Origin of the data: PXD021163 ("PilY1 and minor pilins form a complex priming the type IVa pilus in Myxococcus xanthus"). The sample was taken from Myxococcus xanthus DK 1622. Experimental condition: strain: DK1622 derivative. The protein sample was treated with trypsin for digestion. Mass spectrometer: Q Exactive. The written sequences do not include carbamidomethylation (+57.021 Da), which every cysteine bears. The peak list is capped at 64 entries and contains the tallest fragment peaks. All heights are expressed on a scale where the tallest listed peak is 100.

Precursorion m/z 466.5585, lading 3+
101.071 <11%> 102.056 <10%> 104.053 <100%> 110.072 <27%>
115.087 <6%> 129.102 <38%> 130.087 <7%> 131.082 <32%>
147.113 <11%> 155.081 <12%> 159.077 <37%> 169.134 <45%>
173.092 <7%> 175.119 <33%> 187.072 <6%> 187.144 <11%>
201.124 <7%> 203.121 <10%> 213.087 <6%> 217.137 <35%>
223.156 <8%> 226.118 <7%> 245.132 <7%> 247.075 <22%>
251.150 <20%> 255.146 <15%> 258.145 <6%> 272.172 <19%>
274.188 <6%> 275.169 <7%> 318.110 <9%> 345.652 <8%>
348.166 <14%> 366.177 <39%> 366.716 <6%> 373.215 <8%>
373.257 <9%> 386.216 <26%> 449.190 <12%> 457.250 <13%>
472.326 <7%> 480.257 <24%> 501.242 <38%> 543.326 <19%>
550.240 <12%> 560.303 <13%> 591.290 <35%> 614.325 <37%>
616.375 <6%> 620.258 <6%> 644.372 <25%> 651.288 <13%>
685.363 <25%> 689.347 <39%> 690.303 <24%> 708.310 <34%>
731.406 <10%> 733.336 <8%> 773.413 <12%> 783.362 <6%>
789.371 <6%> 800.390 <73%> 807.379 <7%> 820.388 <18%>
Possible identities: {"HLDPQVGTTCNR": "very strong"}
Chemical formula: C56H92N20O20S | Share of listed intensity explained: 25% | Backbone bonds with an ion: 8 of 11 | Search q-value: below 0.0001 | From protein: Conserved domain protein (MXAN_1512, Q1DC59) | Position in protein: 308-319 | Organism: Myxococcus xanthus | Neutral mass: 1396.654 Da
Ions assigned: 101.071 -> imm Q, 110.072 -> imm H, 175.119 -> y1, 223.156 -> a2, 251.150 -> b2, 258.145 -> VGT internal, 345.652 -> y6-H2O²⁺, 348.166 -> b3-H2O, 366.177 -> b3, 449.190 -> y3, 550.240 -> y4, 591.290 -> b5, 651.288 -> y5, 690.303 -> y6-H2O, 708.310 -> y6, 789.371 -> y7-H2O, 807.379 -> y7
Likely also present: QADGSVVVR [z=2] - 274.188 -> y2, 373.257 -> y3, 472.326 -> y4, 616.375 -> y6, 731.406 -> y7